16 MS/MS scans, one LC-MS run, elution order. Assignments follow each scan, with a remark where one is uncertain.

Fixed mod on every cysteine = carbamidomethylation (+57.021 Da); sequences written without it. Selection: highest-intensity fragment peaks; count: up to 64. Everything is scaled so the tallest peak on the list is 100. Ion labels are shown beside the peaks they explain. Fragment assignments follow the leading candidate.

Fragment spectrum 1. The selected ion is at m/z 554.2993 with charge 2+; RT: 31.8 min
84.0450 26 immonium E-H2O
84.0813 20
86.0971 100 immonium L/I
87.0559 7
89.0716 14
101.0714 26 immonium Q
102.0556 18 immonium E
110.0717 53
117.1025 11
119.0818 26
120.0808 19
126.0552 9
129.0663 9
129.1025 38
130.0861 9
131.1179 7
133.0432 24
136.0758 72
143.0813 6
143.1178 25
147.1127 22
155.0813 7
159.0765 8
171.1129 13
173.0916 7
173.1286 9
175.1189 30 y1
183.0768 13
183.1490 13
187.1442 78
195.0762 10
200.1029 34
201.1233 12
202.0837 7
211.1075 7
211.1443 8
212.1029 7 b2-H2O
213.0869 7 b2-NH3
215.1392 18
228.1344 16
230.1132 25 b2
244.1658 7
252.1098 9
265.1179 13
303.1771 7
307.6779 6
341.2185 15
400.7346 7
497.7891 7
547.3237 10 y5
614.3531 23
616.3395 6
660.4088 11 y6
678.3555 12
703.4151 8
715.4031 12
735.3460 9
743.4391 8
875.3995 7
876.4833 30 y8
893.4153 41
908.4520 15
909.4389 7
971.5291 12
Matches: {"TQSEILTSAR picked at isotope +2": 0.60, "something else": 0.40}

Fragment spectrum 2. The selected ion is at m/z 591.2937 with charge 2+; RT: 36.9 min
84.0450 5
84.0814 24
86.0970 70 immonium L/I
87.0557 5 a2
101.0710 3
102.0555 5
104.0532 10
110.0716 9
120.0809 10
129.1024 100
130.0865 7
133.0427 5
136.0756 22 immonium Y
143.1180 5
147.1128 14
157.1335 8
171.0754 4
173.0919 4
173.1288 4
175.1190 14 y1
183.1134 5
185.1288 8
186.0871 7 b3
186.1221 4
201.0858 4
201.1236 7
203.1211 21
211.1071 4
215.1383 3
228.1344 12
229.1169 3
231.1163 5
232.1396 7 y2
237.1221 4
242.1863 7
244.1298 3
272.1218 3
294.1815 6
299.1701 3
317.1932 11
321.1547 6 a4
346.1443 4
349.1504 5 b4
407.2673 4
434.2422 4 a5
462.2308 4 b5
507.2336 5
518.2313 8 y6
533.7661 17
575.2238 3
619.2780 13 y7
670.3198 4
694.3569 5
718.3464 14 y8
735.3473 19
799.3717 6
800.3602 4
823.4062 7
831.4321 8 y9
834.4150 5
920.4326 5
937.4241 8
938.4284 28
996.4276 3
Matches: {"GGAYLVTGGGDGR picked at isotope +2": 0.99}
Mods: none | Chemical formula: C49H78N16O18 | Order not shown by the fragments: G1-A3, G8-D11

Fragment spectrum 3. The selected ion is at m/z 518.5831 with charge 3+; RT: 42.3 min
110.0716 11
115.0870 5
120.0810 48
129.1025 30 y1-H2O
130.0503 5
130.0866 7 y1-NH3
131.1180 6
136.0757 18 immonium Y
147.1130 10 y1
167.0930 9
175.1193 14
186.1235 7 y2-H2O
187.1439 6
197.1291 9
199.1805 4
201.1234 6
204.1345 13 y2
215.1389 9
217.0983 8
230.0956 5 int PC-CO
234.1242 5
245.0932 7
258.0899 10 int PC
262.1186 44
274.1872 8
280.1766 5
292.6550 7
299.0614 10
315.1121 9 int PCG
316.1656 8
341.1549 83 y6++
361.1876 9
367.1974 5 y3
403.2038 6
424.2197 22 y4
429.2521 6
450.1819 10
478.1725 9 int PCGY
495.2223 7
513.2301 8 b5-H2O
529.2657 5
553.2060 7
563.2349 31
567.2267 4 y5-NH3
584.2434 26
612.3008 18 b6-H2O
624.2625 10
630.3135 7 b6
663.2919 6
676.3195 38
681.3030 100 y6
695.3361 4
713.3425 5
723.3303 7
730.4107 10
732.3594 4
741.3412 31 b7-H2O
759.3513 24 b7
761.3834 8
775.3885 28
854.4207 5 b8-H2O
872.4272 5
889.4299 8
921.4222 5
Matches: {"ETDKGVEIPCGYGK picked at isotope +1": 0.99}
Mods: only the fixed ones | Chemical formula: C66H105N17O24S | Order not shown by the fragments: E1-V6, P9-C10

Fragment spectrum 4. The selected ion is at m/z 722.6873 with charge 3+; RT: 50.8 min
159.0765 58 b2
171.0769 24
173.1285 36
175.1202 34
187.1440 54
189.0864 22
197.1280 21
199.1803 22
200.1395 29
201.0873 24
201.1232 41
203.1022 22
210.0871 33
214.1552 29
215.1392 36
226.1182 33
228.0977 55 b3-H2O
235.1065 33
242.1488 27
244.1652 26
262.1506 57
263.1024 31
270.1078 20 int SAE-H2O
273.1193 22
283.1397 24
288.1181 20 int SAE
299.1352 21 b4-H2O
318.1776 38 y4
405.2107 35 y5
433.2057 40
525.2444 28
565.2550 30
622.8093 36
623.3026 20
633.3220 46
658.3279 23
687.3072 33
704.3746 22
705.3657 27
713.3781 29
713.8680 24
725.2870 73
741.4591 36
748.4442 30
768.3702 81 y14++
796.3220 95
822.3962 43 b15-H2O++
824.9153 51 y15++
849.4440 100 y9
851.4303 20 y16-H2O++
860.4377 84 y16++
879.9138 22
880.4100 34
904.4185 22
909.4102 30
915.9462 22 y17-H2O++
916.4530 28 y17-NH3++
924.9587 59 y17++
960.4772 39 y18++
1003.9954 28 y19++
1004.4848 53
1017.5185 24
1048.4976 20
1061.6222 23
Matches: {"GTSAEAICNFHKPFTVSGGGK picked at isotope +1": 0.90}
Mods: only the fixed ones | Chemical formula: C94H145N27O30S | Order not shown by the fragments: G1-T2, C8-K12, P13-V16, G18-K21

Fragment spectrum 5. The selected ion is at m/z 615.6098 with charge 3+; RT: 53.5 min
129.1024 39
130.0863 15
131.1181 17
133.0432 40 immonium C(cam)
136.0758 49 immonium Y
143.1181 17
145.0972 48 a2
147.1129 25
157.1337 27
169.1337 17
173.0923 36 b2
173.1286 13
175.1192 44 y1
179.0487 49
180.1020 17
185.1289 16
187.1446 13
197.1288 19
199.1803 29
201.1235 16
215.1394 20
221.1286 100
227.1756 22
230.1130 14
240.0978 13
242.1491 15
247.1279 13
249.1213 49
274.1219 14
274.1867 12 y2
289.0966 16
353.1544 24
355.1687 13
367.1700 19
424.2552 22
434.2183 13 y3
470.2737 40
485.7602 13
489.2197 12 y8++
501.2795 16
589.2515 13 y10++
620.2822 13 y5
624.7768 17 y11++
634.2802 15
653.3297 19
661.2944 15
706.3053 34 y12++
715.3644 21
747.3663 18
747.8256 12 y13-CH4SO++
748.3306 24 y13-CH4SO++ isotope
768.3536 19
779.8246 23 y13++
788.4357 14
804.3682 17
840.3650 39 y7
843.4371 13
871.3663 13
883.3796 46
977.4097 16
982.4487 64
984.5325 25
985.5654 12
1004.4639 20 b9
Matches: {"TALM(ox)YAAEHGYADCVR picked at isotope +1": 0.99}
Mods: oxidation on M4 | Chemical formula: C78H118N22O26S2 | Order not shown by the fragments: T1-A2, A7-E8, G10-Y11, A12-D13

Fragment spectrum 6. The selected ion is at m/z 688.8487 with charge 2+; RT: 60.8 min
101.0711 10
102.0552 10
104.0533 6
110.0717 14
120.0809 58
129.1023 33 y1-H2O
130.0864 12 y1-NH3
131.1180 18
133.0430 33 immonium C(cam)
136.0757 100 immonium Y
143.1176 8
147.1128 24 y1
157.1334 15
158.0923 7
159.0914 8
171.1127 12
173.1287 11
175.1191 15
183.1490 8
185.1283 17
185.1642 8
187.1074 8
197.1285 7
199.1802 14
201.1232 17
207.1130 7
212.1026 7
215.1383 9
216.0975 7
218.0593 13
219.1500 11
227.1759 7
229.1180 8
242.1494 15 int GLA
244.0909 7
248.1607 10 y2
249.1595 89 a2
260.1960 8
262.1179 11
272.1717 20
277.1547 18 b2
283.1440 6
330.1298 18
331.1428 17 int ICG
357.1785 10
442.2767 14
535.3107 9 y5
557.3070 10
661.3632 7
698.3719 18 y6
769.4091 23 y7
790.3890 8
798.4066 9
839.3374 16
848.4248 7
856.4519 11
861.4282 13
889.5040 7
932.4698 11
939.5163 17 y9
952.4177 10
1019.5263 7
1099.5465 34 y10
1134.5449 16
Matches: {"YICGLAYTSVTK picked at isotope +1": 0.99}
Mods: only the fixed ones | Chemical formula: C62H98N14O19S | Order not shown by the fragments: Y1-I2, G4-L5, T8-V10

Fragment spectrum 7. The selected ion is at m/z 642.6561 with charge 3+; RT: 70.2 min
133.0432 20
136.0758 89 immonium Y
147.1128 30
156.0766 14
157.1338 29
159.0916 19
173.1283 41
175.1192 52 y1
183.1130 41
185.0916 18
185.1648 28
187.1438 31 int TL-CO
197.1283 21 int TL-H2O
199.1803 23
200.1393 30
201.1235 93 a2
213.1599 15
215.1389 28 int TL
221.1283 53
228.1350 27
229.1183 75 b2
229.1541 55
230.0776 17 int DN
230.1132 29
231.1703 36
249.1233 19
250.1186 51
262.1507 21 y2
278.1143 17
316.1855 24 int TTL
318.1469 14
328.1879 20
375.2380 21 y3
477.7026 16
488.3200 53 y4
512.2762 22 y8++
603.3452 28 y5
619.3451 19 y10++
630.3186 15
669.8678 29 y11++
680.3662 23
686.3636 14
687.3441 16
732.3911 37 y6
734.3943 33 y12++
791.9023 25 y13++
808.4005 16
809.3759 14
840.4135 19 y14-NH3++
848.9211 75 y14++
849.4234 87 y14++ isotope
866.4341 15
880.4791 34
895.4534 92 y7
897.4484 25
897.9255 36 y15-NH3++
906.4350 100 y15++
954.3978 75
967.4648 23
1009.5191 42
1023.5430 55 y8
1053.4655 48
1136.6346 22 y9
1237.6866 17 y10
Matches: {"LDNDETTLKYEDLISR picked at isotope +1": 0.99}
Mods: none | Chemical formula: C82H133N21O32 | Order not shown by the fragments: none

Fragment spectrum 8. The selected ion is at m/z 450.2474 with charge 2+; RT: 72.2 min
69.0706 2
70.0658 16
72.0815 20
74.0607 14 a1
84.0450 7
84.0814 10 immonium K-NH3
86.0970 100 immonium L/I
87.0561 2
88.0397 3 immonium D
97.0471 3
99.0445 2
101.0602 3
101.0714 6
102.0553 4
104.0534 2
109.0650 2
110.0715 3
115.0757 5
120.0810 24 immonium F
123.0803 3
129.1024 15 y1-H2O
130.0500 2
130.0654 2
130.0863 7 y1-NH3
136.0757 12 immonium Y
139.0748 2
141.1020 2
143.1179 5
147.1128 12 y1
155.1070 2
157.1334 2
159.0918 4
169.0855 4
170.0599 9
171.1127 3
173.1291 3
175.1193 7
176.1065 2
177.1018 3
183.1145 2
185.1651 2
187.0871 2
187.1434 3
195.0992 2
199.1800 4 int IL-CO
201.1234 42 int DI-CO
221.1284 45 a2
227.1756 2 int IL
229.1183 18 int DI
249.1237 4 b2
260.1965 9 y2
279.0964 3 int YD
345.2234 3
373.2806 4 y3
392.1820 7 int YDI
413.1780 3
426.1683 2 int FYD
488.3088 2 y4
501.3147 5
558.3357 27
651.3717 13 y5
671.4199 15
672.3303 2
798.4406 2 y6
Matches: {"TFYDILK": 0.95}
Mods: none | Chemical formula: C44H66N8O12 | Cleavage: one end was not made by the enzyme | Order not shown by the fragments: none

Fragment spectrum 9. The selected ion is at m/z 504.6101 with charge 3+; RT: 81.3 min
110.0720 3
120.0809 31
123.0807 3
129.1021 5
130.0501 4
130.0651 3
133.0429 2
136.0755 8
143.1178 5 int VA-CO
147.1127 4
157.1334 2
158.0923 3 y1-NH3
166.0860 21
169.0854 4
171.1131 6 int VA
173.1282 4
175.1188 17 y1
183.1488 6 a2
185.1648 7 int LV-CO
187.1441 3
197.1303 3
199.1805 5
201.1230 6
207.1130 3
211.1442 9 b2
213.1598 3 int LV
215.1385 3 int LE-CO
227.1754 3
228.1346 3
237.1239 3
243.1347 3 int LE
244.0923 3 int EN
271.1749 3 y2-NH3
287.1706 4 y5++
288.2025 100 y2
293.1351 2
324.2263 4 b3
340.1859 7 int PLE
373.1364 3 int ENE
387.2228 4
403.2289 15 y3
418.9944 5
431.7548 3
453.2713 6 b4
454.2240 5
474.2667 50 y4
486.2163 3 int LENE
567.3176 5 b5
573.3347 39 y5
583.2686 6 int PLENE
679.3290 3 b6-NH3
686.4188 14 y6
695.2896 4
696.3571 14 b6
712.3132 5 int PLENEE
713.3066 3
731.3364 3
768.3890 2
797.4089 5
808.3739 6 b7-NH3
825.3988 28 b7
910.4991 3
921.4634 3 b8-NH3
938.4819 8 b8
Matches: {"LPLENEELVADLR picked at isotope +1": 0.99}
Mods: none | Chemical formula: C66H111N17O23 | Order not shown by the fragments: L1-P2

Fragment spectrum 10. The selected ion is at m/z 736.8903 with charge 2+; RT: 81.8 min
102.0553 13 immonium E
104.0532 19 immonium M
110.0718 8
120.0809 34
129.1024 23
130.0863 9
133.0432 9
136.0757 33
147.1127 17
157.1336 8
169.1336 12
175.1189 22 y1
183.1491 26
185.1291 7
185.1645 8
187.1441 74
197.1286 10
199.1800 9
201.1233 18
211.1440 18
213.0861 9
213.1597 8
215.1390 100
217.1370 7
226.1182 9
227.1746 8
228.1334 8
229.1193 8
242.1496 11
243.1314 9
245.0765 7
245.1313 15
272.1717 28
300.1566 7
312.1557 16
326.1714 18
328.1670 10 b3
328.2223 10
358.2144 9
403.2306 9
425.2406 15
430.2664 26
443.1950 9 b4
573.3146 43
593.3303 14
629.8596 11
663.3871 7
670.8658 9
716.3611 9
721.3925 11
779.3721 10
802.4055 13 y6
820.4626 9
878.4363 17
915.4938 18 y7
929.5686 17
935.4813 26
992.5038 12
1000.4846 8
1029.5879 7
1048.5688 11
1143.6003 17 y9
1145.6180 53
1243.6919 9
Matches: {"MPVDILQQEIER picked at isotope +2": 0.65, "something else": 0.35}

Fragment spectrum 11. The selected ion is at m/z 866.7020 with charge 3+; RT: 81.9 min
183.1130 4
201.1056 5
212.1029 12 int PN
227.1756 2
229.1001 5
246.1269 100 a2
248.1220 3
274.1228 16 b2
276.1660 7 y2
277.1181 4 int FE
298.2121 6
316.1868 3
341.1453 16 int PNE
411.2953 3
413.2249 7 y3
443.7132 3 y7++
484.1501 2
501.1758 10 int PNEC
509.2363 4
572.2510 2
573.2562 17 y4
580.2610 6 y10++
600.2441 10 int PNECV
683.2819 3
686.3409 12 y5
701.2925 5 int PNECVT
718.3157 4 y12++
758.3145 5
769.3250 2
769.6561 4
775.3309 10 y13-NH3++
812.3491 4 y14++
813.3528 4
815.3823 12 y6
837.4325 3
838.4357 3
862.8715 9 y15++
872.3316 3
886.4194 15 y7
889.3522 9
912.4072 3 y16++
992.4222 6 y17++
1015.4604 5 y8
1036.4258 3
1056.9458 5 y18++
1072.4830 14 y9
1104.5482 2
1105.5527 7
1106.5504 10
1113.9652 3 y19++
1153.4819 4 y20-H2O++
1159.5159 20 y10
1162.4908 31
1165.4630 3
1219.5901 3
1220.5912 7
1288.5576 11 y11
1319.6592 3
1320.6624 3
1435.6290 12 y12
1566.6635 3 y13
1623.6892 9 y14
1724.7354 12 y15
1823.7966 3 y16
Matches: {"CIPNECVTGMFESGEAEICHTR picked at isotope +1": 0.99}
Mods: only the fixed ones | Chemical formula: C105H165N31O38S4 | Order not shown by the fragments: C1-I2, T21-R22

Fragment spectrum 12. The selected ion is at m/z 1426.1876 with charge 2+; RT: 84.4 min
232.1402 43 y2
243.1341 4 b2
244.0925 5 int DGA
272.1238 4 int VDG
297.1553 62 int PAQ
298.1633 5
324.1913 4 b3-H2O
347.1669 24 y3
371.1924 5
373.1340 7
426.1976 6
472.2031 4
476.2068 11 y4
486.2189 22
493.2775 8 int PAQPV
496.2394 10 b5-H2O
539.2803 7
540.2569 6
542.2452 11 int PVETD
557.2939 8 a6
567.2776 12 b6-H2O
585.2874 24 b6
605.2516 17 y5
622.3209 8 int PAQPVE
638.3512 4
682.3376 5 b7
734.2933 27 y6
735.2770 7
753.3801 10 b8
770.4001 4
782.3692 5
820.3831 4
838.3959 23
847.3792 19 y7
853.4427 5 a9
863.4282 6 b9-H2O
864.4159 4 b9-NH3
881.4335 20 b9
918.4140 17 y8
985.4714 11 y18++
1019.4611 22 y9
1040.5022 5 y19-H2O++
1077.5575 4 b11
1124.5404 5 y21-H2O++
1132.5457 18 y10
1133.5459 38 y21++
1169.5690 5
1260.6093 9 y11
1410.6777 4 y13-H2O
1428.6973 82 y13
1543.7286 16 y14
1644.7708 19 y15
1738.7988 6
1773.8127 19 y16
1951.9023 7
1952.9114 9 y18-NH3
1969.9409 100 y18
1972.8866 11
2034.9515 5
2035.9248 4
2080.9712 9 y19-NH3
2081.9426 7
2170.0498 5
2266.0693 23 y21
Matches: {"ELVDGAPAQPVETDPAQLTALEEEN(deam)GR picked at isotope +1": 0.75, "something else": 0.25}

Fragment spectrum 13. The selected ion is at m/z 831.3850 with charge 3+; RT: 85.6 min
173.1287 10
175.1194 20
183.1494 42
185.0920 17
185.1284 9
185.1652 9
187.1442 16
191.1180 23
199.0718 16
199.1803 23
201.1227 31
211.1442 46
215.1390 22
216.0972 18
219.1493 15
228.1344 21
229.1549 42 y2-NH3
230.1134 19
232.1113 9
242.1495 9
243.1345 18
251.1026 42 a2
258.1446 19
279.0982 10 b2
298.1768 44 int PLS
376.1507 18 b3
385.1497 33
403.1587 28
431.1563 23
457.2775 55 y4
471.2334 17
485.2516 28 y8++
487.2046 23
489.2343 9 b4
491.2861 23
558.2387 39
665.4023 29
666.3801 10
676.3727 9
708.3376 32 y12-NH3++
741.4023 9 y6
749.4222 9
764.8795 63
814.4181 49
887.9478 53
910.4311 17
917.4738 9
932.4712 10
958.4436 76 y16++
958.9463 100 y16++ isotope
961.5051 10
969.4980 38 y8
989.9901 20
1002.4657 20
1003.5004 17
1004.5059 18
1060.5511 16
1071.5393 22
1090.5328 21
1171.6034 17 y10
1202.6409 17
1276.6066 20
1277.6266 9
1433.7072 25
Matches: {"DYPLSPPECNFTTPMFHPNVK picked at isotope +1": 0.85, "DYPLSPPECN(deam)FTTPMFHPNVK": 0.05}
Mods: only the fixed ones | Chemical formula: C113H163N27O33S2 | Order not shown by the fragments: D1-Y2, P6-F11, P14-M15, F16-H17, P18-K21

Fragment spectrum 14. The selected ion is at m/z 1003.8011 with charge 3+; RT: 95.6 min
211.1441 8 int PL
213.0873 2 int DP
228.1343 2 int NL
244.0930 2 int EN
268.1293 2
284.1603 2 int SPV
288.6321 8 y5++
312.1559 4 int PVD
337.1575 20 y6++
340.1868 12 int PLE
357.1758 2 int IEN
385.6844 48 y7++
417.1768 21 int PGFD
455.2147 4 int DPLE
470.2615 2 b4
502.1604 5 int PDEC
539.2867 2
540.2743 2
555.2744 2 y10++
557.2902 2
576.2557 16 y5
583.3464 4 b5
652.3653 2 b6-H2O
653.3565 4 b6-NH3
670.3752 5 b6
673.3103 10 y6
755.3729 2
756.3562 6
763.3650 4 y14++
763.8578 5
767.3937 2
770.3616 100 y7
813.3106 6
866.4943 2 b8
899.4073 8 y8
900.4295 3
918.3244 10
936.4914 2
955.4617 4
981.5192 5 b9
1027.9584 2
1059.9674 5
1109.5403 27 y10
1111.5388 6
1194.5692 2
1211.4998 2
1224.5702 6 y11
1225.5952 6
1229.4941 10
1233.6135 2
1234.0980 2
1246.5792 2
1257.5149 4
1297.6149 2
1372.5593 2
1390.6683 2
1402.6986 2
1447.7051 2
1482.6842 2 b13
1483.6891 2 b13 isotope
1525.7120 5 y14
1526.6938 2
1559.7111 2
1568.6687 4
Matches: {"LIENLSPVDPDECPGFDPLEPPPGSCR picked at isotope +2": 0.90}
Mods: only the fixed ones | Chemical formula: C130H199N33O45S2 | Order not shown by the fragments: L1-N4, P7-V8, P10-C13, P14-F16, P18-L19, P23-R27

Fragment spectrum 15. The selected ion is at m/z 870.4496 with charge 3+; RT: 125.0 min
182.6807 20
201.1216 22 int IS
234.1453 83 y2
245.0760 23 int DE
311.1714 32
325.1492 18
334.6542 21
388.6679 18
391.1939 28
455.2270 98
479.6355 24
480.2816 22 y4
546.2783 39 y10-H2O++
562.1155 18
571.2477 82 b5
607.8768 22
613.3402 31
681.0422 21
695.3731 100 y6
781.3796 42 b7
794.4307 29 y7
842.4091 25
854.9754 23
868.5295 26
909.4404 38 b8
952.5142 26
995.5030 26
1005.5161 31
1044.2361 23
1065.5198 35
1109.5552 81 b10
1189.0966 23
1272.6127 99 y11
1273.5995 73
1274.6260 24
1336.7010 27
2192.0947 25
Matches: {"QQEANPLQISLLYDEAVSQFVSK picked at isotope +2": 0.90}
Mods: none | Chemical formula: C116H183N29O39 | Order not shown by the fragments: Q1-N5, P6-L7, I9-S10, Y13-A16, S18-Q19, F20-V21, S22-K23

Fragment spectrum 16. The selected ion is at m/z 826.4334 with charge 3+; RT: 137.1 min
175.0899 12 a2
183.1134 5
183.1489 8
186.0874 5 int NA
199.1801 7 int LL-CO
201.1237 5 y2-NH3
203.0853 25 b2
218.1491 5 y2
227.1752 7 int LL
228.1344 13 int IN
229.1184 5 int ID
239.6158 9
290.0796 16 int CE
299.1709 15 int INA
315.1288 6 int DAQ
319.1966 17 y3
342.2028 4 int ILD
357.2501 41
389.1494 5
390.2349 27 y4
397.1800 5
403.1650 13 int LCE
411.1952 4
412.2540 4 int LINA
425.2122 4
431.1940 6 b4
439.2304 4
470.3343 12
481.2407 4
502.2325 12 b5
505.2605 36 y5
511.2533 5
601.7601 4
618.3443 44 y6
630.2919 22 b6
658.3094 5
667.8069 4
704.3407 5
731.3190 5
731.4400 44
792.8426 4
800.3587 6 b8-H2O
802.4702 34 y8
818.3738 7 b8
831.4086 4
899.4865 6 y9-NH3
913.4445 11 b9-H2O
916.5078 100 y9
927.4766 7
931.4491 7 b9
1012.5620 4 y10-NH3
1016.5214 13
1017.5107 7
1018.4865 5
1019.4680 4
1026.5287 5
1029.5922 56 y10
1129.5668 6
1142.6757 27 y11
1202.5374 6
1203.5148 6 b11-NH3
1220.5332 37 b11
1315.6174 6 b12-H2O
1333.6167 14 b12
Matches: {"MAIDAQTSLCELLINAILDATAK picked at isotope +2": 0.99}
Mods: only the fixed ones | Chemical formula: C106H183N27O36S2 | Order not shown by the fragments: M1-A2, I3-D4, T7-S8, C10-E11, A16-I17, A22-K23

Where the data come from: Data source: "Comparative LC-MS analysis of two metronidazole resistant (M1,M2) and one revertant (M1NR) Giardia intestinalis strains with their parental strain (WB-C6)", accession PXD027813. The sample was sourced from Giardia lamblia ATCC 50803. Experimental condition: material: trophozoite cells; medium: TYI-S-33; strain: WB-C6; genotype: parental, metronidazole sensitive. Digested with trypsin. Note that the data were acquired on Q Exactive Plus with HCD fragmentation.